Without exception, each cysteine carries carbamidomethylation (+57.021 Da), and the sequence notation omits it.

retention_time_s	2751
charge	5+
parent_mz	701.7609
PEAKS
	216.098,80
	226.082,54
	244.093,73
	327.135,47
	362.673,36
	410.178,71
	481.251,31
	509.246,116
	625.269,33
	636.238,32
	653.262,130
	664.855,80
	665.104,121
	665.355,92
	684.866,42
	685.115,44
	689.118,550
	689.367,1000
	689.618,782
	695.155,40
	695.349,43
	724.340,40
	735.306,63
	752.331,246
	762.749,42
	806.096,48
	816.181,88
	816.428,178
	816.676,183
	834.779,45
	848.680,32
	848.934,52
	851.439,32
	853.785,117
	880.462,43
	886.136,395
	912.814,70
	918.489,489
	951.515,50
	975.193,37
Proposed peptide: NESGGHAVPPGSETHFRVAVVSSRFEGLSPLQR
Estimated confidence: 90%
Calculated monoisotopic mass: 3503.7658 Da | Share of listed intensity explained: 34% | Bond coverage: 8 of 32 | From protein: BolA-like protein 1 (BOLA1, Q9Y3E2) | Organism: Homo sapiens | Precursor neutral mass: 3503.768 Da
Peak assignments:
762.749	y(20)^3+
834.779	y(22)^3+
853.785	y(23)^3+
886.136	y(24)^3+
918.489	y(25)^3+
951.515	y(26)^3+
975.193	y(27)^3+
244.093	b(2)
653.262	b(7)
327.135	b(7)^2+
752.331	b(8)
226.082	b(2)-H2O
636.238	b(7)-NH3
735.306	b(8)-NH3
216.098	a(2)
625.269	a(7)
724.340	a(8)

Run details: Organism(s): Homo sapiens. Digested with trypsin. For these spectra the fragmentation method was HCD.